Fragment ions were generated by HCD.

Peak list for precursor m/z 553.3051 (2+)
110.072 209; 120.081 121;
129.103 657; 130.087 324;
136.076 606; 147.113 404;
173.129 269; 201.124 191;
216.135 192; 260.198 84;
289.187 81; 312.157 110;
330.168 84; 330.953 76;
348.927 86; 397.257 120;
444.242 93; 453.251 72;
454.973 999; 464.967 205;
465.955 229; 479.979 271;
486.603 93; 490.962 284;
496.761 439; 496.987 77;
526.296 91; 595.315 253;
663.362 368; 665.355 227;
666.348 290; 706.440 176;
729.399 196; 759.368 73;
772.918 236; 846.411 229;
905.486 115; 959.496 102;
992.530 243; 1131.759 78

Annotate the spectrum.
147.113 y1 +K, 260.198 y2 +L, 397.257 y3 +H, 526.296 y4 +E, 663.362 y5 +H, 905.486 y7 +EL, 453.251 y7++, 496.761 y8++ +S, 201.124 b2 +LS, 330.168 b3 +E, 846.411 b7, 959.496 b8 +L, 129.103 y1-H2O, 130.087 y1-NH3, 444.242 y7-H2O++, 312.157 b3-H2O, 173.129 a2, 110.072 imm. H

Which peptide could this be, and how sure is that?
LSELHEHLK
Probability: 0.99

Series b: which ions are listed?
b2, b3, b7 and b8.

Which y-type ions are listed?
y1, y2, y3, y4, y5, y7 and y8.